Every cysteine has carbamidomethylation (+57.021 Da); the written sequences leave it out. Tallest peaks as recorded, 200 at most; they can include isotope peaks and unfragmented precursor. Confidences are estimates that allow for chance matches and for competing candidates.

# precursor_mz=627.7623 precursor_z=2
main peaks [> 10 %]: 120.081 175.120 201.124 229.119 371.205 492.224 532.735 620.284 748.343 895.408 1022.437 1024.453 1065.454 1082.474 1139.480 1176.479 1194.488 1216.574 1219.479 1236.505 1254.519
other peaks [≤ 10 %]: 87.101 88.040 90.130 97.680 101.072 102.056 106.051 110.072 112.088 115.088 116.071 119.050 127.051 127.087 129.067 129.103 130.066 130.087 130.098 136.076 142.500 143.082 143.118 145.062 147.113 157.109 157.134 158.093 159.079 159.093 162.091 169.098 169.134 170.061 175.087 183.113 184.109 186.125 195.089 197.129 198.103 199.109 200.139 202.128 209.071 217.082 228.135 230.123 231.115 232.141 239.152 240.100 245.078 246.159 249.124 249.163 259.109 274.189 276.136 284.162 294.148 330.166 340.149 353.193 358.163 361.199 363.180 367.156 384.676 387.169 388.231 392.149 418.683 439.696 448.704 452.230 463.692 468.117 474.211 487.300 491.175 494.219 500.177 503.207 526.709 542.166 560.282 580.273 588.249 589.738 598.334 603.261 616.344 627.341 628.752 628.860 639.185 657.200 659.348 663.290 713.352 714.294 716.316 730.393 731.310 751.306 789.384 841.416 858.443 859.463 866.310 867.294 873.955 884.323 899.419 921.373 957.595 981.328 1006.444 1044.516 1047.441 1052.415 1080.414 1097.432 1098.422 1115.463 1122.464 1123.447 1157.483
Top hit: GDWQNEVNVR and a calcium ion in place of two protons (+37.947 Da), position not fixed by the fragments (40%); alternatively something unlisted (60%)
Interpreted peaks: 1254.519 = p; 175.120 = y1; 371.205 = y3-NH3; 388.231 = y3; 487.300 = y4; 730.393 = y6; 101.072 = imm Q; 616.344 = y5; 274.189 = y2; 159.093 = imm W; 1044.516 = y8; 102.056 = imm E; 158.093 = y1-NH3; 157.109 = y1-H2O; 858.443 = y7; 112.088 = imm R-NH3; 1052.415 = a9; 598.334 = y5-H2O; 639.185 = b5; 841.416 = y7-NH3; 713.352 = y6-NH3; 1080.414 = b9; 981.328 = b8; 867.294 = b7

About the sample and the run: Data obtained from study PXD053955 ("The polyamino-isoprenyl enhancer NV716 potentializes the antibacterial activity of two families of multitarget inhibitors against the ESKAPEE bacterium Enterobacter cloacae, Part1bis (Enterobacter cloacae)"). Sample from Enterobacter cloacae. Recorded for this sample: strain: ATCC 23355; material: cell lysate; extract: streptavidin enrichment of click-labelled proteins. Protein digestion was performed with trypsin. Instrument | Q Exactive Plus. These are deconvoluted peaks, so an ion of higher charge, the precursor included, can appear at its 1+ m/z.